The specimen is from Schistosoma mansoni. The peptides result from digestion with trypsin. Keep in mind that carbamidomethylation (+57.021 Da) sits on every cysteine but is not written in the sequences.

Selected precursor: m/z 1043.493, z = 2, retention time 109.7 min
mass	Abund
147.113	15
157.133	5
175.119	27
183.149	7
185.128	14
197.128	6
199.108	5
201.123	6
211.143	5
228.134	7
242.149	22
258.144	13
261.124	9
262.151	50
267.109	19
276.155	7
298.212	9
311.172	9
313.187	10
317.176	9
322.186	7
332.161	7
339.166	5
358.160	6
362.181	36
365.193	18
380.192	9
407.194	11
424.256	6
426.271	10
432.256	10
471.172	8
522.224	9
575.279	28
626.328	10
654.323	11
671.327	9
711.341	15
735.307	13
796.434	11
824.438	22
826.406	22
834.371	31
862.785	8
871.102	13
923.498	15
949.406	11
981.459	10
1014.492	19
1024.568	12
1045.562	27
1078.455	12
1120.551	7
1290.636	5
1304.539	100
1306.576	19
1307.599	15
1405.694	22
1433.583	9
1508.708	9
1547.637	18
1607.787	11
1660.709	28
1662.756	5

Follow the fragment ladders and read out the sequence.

The neutral mass calculated from the precursor m/z 1043.493 and charge 2+ is 2084.971 Da.

y series read C-terminus first; origin at water plus a proton (19.018):
y1 175.119: +156.101 = R
y2 262.151: +87.032 = S
y? 575.279: +313.128 = residues left unassigned
y? 735.307: +160.028 = C(+57.02)
y? 834.371: +99.064 = V
y? 949.406: +115.035 = D
y? 1078.455: +129.049 = E
y? 1304.539: +226.084 = possibly E + P
y? 1433.583: +129.044 = E
y? 1547.637: +114.054 = N
y? 1660.709: +113.072 = L/I
From the final y ion to the full peptide (MH+): 425.27 = residues left unassigned

b series from the N-terminal end, starting value H+ (1.007):
b2 185.128: +184.121 = possibly A + L/I
b3 298.212: +113.084 = L/I
b4 426.271: +128.059 = Q

Putting the steps together: <184.121>LQLNE<226.084>EDVC<313.128>SR. This is not a full sequence. Read L as L or I.

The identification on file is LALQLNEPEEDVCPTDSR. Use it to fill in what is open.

The gap of 184.121 is LA, calculated 184.121.
The gap of 226.084 is PE, calculated 226.095.
The gap of 313.128 is PTD, calculated 313.127.
Calculated mass 2084.968 Da; observed 2084.971 Da.

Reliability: almost certain
Annotated peaks: 157.133 = a2 | 175.119 = y1 | 185.128 = b2 | 262.151 = y2 | 298.212 = b3 | 313.187 = internal-ALQ | 426.271 = b4 | 471.172 = internal-PEED | 575.279 = y5 | 735.307 = y6 | 834.371 = y7 | 949.406 = y8 | 1078.455 = y9 | 1120.551 = b10-NH3 | 1304.539 = y11 | 1433.583 = y12 | 1547.637 = y13 | 1660.709 = y14